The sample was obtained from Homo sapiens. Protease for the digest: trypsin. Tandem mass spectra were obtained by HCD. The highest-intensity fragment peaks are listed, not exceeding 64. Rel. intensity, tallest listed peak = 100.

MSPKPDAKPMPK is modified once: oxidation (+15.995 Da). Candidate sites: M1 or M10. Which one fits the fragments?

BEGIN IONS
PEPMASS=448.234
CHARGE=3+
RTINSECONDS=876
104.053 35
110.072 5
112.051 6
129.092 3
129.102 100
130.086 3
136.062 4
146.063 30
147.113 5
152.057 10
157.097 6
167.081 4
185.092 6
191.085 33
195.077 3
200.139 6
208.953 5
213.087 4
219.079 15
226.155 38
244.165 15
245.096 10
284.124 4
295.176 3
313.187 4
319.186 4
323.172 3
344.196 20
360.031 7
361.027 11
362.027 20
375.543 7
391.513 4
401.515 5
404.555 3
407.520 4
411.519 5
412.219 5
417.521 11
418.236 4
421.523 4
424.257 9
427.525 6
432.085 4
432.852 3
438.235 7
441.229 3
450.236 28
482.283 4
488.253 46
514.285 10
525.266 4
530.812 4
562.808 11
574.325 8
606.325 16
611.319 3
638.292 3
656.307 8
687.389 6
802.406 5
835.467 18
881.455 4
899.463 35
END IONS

MSPKPDAKPM(ox)PK, with M10 as the site. The assignment to M10 agrees with y8 2+ at 450.236, y4 at 488.253 and y8 at 899.463, while the assignment to M1 does not.

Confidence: 99%
Fragment annotation:
* 104.05 = imm. M
* 129.10 = y1-H2O
* 130.09 = y1-NH3
* 147.11 = y1
* 157.10 = int SP-CO
* 167.08 = int SP-H2O
* 185.09 = int SP
* 191.09 = a2
* 200.14 = int AK
* 213.09 = int PD
* 219.08 = b2
* 226.16 = y2-H2O
* 244.17 = y2
* 245.10 = int PM(ox)
* 284.12 = int PDA
* 295.18 = int SPK-H2O
* 313.19 = int SPK
* 344.20 = y6 2+
* 375.54 = y10 3+
* 404.56 = y11 3+
* 412.22 = int KPDA
* 418.24 = y8-CH4SO 2+
* 424.26 = y4-CH4SO
* 438.24 = int PKPD
* 441.23 = y8-H2O 2+
* 450.24 = y8 2+
* 482.28 = y9-CH4SO 2+
* 488.25 = y4
* 514.29 = y9 2+
* 530.81 = y10-CH4SO 2+
* 562.81 = y10 2+
* 574.33 = y11-CH4SO 2+
* 606.33 = y11 2+
* 638.29 = b6-H2O
* 656.31 = b6
* 687.39 = y6
* 802.41 = y7
* 835.47 = y8-CH4SO
* 881.46 = y8-H2O
* 899.46 = y8